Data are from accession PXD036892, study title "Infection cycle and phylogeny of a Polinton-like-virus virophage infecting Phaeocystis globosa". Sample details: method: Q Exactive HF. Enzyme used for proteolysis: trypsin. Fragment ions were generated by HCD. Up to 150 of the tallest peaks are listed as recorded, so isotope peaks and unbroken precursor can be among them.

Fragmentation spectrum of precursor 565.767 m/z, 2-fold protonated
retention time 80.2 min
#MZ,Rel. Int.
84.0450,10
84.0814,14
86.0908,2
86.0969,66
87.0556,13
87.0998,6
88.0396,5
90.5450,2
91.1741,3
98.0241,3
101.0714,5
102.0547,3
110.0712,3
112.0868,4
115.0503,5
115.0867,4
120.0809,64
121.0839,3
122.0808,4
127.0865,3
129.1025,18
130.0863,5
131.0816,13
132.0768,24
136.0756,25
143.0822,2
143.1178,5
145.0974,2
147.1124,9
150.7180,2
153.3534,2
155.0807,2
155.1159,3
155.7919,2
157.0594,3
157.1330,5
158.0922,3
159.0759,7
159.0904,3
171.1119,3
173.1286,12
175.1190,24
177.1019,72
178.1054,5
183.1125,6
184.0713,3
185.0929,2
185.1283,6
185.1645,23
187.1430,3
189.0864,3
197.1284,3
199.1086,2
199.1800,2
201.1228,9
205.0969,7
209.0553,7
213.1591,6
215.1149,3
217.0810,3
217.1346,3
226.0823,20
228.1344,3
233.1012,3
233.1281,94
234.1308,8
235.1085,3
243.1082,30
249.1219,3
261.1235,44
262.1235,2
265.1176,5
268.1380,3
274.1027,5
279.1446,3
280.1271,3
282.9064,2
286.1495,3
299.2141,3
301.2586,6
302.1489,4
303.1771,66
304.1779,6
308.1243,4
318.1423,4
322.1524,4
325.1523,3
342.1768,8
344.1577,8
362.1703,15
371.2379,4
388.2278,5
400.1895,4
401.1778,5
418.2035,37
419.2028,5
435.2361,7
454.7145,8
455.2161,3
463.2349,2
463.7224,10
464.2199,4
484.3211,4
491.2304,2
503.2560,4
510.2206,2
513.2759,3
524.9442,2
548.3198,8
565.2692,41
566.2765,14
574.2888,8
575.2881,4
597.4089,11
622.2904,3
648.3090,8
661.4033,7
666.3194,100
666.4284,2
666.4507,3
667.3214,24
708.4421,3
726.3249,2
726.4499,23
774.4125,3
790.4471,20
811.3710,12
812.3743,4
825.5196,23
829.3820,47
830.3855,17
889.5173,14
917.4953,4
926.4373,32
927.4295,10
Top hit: GFPYTFN[Deamidated]GAR
Match confidence: firm
Theoretical neutral mass: 1129.5193 Da | Bond coverage: 6 of 9 | Protein: Uncharacterized protein (PANT1444_LOCUS13076, A0A7S0EXK0) | Position in protein: 204-213 | Precursor neutral mass: 1129.519 Da
Fragment annotation:
m/z 112.0868: imm. R-NH3
m/z 120.0809: imm. F
m/z 121.0839: imm. F isotope
m/z 136.0756: imm. Y
m/z 158.0922: y(1)-NH3+
m/z 175.1190: y(1)+
m/z 177.1019: a(2)+
m/z 178.1054: a(2)+ isotope
m/z 205.0969: b(2)+
m/z 233.1281: int. PY-CO
m/z 234.1308: int. PY-CO isotope
m/z 249.1219: int. TF
m/z 261.1235: int. PY
m/z 265.1176: int. YT
m/z 286.1495: y(3)-NH3+
m/z 302.1489: b(3)+
m/z 303.1771: y(3)+
m/z 304.1779: y(3)+ isotope
m/z 325.1523: y(6)-NH3++
m/z 344.1577: int. PYT-H2O
m/z 362.1703: int. PYT
m/z 401.1778: y(4)-NH3+
m/z 418.2035: y(4)+
m/z 419.2028: y(4)+ isotope
m/z 454.7145: y(8)-H2O++
m/z 455.2161: y(8)-H2O++ isotope
m/z 463.7224: y(8)++
m/z 464.2199: y(8)++ isotope
m/z 648.3090: y(6)-H2O+
m/z 666.3194: y(6)+
m/z 667.3214: y(6)+ isotope
m/z 811.3710: y(7)-H2O+
m/z 812.3743: y(7)-H2O+ isotope
m/z 829.3820: y(7)+
m/z 830.3855: y(7)+ isotope
m/z 926.4373: y(8)+